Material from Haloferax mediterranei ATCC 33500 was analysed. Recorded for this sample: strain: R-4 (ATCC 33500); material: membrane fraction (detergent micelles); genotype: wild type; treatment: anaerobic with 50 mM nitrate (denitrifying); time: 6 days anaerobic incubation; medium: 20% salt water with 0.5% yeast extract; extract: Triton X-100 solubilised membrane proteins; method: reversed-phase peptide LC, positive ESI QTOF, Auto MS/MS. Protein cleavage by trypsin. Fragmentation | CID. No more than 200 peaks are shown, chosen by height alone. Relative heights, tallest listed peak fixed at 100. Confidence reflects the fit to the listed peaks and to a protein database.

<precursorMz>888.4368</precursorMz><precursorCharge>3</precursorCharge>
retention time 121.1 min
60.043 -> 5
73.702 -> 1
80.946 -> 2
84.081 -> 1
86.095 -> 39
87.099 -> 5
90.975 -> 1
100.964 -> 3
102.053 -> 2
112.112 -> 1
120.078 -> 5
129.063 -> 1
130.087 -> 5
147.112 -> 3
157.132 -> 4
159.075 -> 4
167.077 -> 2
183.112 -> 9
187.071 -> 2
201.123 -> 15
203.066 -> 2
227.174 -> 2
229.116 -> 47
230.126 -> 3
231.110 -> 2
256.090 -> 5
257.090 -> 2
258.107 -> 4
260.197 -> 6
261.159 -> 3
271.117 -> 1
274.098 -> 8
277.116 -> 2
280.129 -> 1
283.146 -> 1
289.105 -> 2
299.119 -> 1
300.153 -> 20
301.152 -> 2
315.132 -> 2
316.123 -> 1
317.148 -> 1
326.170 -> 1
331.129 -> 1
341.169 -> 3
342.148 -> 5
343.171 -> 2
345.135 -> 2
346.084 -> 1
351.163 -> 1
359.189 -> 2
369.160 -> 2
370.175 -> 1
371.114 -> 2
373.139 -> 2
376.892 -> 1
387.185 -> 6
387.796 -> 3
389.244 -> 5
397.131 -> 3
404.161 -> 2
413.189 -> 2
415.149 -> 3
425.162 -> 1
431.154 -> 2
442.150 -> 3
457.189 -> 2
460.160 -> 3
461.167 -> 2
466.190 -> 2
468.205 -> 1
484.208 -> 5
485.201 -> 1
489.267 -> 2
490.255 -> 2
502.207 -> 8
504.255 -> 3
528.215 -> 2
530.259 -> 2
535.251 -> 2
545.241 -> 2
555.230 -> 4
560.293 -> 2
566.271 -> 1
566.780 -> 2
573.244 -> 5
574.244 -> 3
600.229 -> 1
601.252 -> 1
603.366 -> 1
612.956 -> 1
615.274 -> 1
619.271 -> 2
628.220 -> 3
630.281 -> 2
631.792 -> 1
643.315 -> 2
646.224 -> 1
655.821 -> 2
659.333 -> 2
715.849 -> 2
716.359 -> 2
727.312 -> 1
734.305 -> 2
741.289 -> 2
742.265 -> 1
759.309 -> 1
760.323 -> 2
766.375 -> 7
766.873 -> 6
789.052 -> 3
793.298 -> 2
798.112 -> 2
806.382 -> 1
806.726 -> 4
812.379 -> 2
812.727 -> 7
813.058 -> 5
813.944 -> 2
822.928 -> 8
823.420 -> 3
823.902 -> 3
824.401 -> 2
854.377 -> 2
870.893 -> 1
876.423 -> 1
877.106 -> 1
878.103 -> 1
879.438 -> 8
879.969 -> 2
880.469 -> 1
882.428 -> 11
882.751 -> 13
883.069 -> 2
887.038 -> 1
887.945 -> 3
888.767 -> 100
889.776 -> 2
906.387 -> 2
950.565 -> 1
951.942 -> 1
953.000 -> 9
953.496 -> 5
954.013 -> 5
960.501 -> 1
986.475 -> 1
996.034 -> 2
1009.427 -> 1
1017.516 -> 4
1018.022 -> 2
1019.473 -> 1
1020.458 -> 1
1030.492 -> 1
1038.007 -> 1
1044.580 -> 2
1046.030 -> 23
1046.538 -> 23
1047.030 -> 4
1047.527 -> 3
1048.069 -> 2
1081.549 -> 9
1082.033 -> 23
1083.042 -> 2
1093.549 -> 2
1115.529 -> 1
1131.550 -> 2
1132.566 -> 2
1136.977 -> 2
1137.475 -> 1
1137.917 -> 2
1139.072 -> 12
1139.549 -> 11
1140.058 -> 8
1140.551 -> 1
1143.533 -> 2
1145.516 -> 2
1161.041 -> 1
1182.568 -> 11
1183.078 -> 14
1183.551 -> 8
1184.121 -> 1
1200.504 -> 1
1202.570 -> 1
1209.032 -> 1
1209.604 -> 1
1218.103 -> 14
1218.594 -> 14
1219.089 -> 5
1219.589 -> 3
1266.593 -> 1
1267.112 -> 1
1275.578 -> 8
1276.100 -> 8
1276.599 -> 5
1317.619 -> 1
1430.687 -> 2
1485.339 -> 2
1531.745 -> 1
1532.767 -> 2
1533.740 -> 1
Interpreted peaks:
147.112 → y1 +K
260.197 → y2 +L
389.244 → y3 +E
504.255 → y4 +D
734.305 → y6 +DD
1131.550 → y9 +QLR
1317.619 → y11 +GE
1430.687 → y12 +L
715.849 → y12^2
1531.745 → y13 +T
766.375 → y13^2
822.928 → y14^2 +I
953.000 → y16^2 +FL
1017.516 → y17^2 +E
1046.030 → y18^2 +G
1081.549 → y19^2 +A
1139.072 → y20^2 +D
1182.568 → y21^2 +S
1218.103 → y22^2 +A
229.116 → b2 +LD
300.153 → b3 +A
387.185 → b4 +S
502.207 → b5 +D
573.244 → b6 +A
630.281 → b7 +G
759.309 → b8 +E
906.387 → b9 +F
1019.473 → b10 +L
1132.566 → b11 +I
1532.767 → b15
1202.570 → b22^2
130.087 → y1-17
986.475 → y8-17
1209.604 → y22-17^2
1266.593 → y23-18^2
1267.112 → y23-17^2
484.208 → b5-18
555.230 → b6-18
741.289 → b8-18
201.123 → a2
359.189 → a4
882.428 → precursor-18^3
882.751 → precursor-17^3
159.075 → internal AS
187.071 → internal DA
203.066 → internal SD
227.174 → internal LI
258.107 → internal EQ
261.159 → internal FL
277.116 → internal EF
346.084 → internal DDD
60.043 → imm(S)
84.081 → imm(K-17)
86.095 → imm(L/I)
120.078 → imm(F)
87.099 → imm(L/I) iso1
574.244 → b6 iso1
766.873 → y13^2 iso1
953.496 → y16^2 iso1
1018.022 → y17^2 iso1
1046.538 → y18^2 iso1
1183.078 → y21^2 iso1
Candidate peptides:
1) LDASDAGEFLITLGEQLRDDDELK [secure, 99%]
Molecular formula: C114H183N29O44; Calculated monoisotopic mass: 2662.2974 Da; Precursor error: -3.3 ppm; Explained intensity: 47%; Bond coverage: 18 of 23; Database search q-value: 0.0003; Neutral mass: 2662.289 Da